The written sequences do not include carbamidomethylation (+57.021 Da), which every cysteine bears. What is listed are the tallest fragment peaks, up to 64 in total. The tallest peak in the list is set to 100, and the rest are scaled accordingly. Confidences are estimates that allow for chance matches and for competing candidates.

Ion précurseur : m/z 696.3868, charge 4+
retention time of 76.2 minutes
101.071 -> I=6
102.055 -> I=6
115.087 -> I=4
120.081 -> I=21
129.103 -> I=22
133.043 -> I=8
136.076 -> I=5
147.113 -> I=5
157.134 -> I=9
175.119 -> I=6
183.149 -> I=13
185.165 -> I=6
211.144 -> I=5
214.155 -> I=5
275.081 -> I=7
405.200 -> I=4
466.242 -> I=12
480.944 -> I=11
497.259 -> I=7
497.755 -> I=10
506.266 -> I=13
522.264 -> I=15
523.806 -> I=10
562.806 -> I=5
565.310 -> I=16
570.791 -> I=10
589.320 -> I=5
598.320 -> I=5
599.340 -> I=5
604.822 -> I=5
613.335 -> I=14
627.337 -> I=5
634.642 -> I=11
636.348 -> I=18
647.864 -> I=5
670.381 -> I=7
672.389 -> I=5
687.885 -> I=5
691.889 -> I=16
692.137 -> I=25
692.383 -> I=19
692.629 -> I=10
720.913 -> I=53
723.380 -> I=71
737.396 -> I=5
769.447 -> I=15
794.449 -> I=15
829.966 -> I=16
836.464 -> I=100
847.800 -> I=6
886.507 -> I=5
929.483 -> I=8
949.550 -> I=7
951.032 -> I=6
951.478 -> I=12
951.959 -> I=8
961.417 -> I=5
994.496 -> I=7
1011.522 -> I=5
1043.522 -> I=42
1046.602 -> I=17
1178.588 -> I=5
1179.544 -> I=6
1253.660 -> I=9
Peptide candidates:
1. QIERQVQELAFPGSAQDVERLLKK, highly likely, 90%
PTMs: none
Elemental formula: C122H204N36O38
Theoretical neutral mass: 2781.5137 Da
Precursor error: +1.6 ppm
Intensity explained: 38%
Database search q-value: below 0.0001
Precursor neutral mass: 2781.518 Da
Residues the ladder does not order: Q1-I2, E3-Q7, G13-K23
Interpreted peaks:
a1	101.071
imm. E	102.055
imm. F	120.081
y1-H2O	129.103
y1	147.113
a2	214.155
y13 3+	480.944
b8-H2O 2+	497.259
b8-NH3 2+	497.755
b8 2+	506.266
b9 2+	562.806
b10-H2O 2+	589.320
b10 2+	598.320
y12 2+	672.389
precursor-H2O 4+	691.889
precursor-NH3 4+	692.137
precursor-NH3 4+ 13C	692.383
precursor-NH3 4+ 13C2	692.629
y13 2+	720.913
b6-NH3	737.396
y14 2+	794.449
y15 2+	829.966
y22 3+	847.800
y16 2+	886.507
y17 2+	951.032
b8-NH3	994.496
b8	1011.522
Likely interfering peptide: LKEVEAVCNPIISAVYQR (3+), giving y1 175.119, y3 466.242, y4 565.310, b5 599.340, y5 636.348, b6 670.381, y6 723.380, b7 769.447, y7 836.464, b8 929.483, y8 949.550, b9 1043.522, y9 1046.602, b11 1253.660

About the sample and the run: Conditions of this sample: material: tempeh; extract: SDS lysate, S-Trap tryptic peptides. enzyme=trypsin. Instrument: Orbitrap Exploris 480; fragmentation: HCD.